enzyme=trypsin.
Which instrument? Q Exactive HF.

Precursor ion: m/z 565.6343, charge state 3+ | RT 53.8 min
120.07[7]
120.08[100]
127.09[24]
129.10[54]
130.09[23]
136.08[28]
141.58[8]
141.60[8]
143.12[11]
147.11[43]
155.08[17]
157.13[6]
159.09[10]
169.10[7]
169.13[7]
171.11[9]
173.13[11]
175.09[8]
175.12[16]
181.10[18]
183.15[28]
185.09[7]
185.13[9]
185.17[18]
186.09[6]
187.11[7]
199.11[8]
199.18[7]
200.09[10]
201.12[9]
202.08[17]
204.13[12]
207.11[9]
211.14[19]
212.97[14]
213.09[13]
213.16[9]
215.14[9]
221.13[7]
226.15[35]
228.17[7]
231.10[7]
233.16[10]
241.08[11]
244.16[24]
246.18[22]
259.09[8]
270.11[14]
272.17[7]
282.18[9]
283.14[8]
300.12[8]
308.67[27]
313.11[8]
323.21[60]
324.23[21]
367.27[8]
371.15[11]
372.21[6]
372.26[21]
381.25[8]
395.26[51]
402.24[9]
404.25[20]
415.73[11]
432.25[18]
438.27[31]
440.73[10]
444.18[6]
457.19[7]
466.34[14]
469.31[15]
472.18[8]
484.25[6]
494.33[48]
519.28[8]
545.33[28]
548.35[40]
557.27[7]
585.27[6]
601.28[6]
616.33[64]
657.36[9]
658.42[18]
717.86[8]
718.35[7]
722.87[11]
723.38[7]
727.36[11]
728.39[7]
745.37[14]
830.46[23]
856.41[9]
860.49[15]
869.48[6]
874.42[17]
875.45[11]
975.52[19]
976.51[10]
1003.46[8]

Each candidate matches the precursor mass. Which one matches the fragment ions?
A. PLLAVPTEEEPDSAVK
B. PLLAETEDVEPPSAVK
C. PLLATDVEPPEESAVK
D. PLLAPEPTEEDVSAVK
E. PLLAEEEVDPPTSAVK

The answer is A, PLLAVPTEEEPDSAVK. How many b and y ions does each candidate match? 14 for A, 6 for B, 6 for C, 6 for D and 6 for E.

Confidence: confident
Ions assigned: y1-H2O 129.10; y1-NH3 130.09; y1 147.11; a2 183.15; b2 211.14; y2-H2O 228.17; y2 246.18; internal PDS 300.12; y6 2+ 308.67; b3 324.23; a4 367.27; internal PDSA 371.15; internal LAVP 381.25; b4 395.26; y4 404.25; a5 466.34; b5 494.33; y5 519.28; y11 2+ 601.28; y6 616.33; y7-H2O 727.36; y7 745.37; y8-H2O 856.41; y8 874.42; y9 1003.46